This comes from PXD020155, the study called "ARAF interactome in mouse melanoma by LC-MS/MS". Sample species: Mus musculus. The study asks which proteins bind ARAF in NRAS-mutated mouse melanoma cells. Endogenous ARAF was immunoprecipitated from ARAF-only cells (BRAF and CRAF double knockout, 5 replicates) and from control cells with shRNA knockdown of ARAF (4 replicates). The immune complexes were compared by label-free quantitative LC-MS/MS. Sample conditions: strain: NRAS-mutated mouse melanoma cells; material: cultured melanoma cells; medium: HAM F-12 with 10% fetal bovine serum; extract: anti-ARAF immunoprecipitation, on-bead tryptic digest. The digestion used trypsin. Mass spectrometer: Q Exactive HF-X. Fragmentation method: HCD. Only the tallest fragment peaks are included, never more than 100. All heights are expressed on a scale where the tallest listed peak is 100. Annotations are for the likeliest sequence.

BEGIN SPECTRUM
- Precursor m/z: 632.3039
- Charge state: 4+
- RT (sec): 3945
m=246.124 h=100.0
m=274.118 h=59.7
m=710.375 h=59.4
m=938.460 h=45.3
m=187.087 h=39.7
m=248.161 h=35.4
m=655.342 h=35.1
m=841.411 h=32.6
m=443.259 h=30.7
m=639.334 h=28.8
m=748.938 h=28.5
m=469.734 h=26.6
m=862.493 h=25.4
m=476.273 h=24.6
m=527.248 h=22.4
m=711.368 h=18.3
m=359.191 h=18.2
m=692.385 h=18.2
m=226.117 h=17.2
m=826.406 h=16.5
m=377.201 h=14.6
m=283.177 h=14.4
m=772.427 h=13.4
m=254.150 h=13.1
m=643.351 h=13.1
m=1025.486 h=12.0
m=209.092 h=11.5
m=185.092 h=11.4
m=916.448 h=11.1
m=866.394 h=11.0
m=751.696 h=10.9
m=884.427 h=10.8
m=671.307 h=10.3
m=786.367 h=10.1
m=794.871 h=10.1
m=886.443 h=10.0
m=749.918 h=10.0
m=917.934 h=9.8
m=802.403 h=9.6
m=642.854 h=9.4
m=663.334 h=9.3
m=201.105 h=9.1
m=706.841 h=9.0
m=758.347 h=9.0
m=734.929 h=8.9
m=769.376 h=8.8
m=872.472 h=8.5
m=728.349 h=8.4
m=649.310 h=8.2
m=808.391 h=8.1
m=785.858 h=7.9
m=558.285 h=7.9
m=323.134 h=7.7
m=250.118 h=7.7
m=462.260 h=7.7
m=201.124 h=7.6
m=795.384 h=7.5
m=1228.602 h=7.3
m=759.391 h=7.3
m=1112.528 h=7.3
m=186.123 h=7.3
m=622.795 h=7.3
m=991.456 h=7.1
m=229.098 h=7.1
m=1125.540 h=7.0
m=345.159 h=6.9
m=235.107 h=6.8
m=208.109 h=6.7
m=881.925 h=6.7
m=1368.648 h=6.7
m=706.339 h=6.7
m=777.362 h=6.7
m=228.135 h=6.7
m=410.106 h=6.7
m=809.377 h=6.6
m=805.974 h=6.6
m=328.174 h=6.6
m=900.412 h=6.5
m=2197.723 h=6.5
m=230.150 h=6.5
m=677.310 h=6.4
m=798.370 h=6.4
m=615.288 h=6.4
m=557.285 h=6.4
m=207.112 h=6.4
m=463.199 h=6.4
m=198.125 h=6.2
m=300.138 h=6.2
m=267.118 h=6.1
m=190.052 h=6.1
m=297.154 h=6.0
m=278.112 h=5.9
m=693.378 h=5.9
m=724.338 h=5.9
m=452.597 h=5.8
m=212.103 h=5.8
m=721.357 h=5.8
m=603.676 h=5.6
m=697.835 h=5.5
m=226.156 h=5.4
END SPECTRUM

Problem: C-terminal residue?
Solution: It is lysine (K).

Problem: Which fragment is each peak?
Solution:
248.161 y2
377.201 y3
476.273 y4
639.334 y5
710.375 y6
841.411 y7
938.460 y8
469.734 y8++
1025.486 y9
1112.528 y10
917.934 y17++
991.456 y18++
751.696 y21+++
274.118 b2
345.159 b3
794.871 b15++
230.150 y2-H2O
359.191 y3-H2O
785.858 b15-H2O++
786.367 b15-NH3++
900.412 b17-NH3++
246.124 a2
185.092 internal PS
201.105 internal PM-CO
201.124 internal SL
207.112 internal AY-CO
226.156 internal KP
229.098 internal PM
235.107 internal AY
300.138 internal PMA
463.199 internal PMAY
527.248 internal PSASSP

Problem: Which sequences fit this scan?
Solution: SWASLFHDSKPSASSPMAYVETK - 99%

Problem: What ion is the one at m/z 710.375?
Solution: You are looking at y6 at m/z 710.375, which corresponds to the last 6 residues (AYVETK), charge 1+.

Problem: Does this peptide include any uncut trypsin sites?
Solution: The peptide contains none.

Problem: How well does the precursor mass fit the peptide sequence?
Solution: theoretical_mz=632.3047; error=-1.3 ppm.